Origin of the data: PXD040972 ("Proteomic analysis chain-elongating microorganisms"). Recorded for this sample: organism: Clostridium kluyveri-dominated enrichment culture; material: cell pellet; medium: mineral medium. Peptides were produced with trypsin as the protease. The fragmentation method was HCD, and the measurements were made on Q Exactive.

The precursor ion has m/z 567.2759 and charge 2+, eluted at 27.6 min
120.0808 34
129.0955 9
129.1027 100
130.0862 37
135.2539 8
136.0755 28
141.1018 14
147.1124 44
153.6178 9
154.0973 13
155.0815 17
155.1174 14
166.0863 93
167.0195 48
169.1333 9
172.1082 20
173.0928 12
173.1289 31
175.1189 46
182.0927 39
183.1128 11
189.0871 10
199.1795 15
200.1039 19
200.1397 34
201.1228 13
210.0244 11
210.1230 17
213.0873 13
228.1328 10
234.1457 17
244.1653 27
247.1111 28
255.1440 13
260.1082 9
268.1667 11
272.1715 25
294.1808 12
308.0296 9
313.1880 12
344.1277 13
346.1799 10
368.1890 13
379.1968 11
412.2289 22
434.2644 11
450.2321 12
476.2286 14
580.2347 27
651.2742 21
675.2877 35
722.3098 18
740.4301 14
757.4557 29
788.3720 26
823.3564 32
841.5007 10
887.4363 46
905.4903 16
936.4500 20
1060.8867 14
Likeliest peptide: VM(+15.99)VIC(+57.02)ENPR
Assignment confidence: 98%
Next best: n/a
Mods: oxidation on M2 and carbamidomethylation on C5; Elemental formula: C46H80N14O15S2; Matched intensity: 18%; Bond coverage: 5 of 8; Precursor neutral mass: 1132.537 Da; Residues the ladder does not order: V1-M2, C5-N7
Fragment annotation: y1 175.1189 | y2 272.1715 | y5 675.2877 | y6 788.3720 | y7 887.4363 | b2 247.1111 | b3 346.1799 | y2-NH3 255.1440 | b2-CH4SO 183.1128